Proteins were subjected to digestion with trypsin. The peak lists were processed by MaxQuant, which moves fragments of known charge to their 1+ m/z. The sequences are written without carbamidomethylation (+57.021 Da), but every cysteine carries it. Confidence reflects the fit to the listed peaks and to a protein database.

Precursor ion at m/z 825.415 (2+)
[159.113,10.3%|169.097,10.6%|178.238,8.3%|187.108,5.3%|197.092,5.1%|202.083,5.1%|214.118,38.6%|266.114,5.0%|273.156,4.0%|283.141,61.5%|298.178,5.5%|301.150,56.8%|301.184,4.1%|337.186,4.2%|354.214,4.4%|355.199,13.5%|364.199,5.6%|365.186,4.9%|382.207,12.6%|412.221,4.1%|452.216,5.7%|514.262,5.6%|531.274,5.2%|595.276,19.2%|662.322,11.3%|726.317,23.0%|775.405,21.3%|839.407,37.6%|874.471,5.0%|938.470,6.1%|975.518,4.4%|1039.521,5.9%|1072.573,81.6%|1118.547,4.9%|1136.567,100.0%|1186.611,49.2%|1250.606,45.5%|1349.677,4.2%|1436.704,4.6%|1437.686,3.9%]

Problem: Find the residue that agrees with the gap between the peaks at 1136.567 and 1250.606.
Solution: Observed difference: 114.039. Matching residue: asparagine (N). Residue mass: 114.043.

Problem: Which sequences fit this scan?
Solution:
* VNSVNPTVIMTEM[+15.9949]AK | 0.99

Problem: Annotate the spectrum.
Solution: y10 at 1136.567, y10-CH4SO at 1072.573, b3-H2O at 283.141, b3 at 301.150, y11-CH4SO at 1186.611, y11 at 1250.606, b2 at 214.118, y7 at 839.407, y6 at 726.317, y7-CH4SO at 775.405, y5 at 595.276, b4-H2O at 382.207, y6-CH4SO at 662.322, SV-H2O internal at 169.097, SV-CO internal at 159.113, y8 at 938.470, y9 at 1039.521, b5 at 514.262, PTV internal at 298.178, SV internal at 187.108, y5-CH4SO at 531.274, NS internal at 202.083, b2-NH3 at 197.092, y8-CH4SO at 874.471, y10-H2O at 1118.547, y3 at 365.186, y13 at 1436.704, y9-CH4SO at 975.518, y12 at 1349.677, VNPT internal at 412.221, a3 at 273.156

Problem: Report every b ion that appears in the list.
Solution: b2, b3 and b5.

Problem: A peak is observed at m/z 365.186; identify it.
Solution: m/z 365.186 corresponds to y3, i.e. the last 3 residues (MAK), charge 1+.

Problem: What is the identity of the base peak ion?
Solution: You are looking at y10 at m/z 1136.567, which corresponds to the last 10 residues (PTVIMTEMAK), charge 1+.

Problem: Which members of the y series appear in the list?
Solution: y3, y5, y6, y7, y8, y9, y10, y11, y12 and y13.